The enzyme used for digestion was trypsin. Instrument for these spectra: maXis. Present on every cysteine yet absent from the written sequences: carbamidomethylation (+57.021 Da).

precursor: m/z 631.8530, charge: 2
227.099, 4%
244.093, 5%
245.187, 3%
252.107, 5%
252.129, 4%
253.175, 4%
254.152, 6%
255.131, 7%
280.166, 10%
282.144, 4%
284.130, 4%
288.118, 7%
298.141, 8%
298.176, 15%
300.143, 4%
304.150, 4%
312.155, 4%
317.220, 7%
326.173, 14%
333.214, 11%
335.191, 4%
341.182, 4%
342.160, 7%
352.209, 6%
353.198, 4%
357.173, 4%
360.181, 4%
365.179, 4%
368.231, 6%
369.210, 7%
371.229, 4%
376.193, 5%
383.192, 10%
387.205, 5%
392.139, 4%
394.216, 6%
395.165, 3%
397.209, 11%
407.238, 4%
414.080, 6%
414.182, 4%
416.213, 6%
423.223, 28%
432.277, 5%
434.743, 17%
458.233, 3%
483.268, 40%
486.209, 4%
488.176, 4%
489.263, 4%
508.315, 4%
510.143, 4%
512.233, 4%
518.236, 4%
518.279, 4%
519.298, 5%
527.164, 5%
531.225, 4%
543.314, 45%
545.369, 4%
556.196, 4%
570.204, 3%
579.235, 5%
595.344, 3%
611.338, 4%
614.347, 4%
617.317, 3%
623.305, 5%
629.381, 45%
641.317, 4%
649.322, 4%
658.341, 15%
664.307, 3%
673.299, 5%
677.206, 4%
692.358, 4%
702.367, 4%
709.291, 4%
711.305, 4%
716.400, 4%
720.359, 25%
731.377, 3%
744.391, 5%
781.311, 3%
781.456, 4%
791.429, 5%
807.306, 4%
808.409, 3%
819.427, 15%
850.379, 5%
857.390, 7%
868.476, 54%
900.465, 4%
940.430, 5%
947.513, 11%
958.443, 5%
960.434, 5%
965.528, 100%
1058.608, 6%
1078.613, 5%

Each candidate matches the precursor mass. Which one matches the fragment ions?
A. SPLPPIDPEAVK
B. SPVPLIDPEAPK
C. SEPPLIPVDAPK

A, peptide SPLPPIDPEAVK.

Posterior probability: 99%
Assigned peaks: b3-H2O (280.166), int(PEA) (298.141), b3 (298.176), y3 (317.220), int(PID) (326.173), int(PEAV) (397.209), int(PPID) (423.223), y8++ (434.743), y9++ (483.268), y5 (543.314), int(PIDPEA) (623.305), y6-NH3 (641.317), int(PPIDPE) (649.322), y6 (658.341), y8 (868.476), y9-H2O (947.513), y9 (965.528), y10 (1078.613)